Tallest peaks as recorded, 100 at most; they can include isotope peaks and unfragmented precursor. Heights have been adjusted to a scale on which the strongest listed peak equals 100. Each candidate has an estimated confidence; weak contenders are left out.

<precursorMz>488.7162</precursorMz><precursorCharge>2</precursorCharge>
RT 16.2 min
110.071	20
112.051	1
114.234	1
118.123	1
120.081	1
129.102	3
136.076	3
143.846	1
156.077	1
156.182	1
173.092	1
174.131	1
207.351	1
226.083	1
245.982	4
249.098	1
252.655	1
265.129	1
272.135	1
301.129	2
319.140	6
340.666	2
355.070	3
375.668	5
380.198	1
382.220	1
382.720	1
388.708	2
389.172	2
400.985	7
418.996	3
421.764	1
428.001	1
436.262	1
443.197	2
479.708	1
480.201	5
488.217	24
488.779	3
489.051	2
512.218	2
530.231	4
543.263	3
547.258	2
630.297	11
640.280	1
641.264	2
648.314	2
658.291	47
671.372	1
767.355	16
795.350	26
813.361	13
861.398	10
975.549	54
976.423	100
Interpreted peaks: 319.140: y2, 861.398: y8, 272.135: b2, 443.197: b5, 530.231: b6, 658.291: b7, 795.350: b8, 301.129: y2-H2O, 512.218: b6-H2O, 640.280: b7-H2O, 641.264: b7-NH3, 389.172: b8-H2O^2, 630.297: a7, 767.355: a8, 479.708: p-H2O^2, 480.201: p-NH3^2, 976.423: p, 110.071: imm(H), 136.076: imm(Y)
Candidate: DRGGGSQHY - 0.99
Modified residues: none
Chemical formula: C39H57N15O15
Theoretical neutral mass: 975.4159 Da
Mass error: +2.0 ppm
Matched intensity: 63%
Bonds covered: 6 of 8
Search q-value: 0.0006
Source protein: SAFB-like transcription modulator (SLTM, Q9NWH9)
Position in protein: 939-947
Organism: Homo sapiens
Measured neutral mass: 975.418 Da

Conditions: The sample was obtained from Homo sapiens. The peptides were not produced by a protease digestion step. Spectra were acquired on Orbitrap Ascend.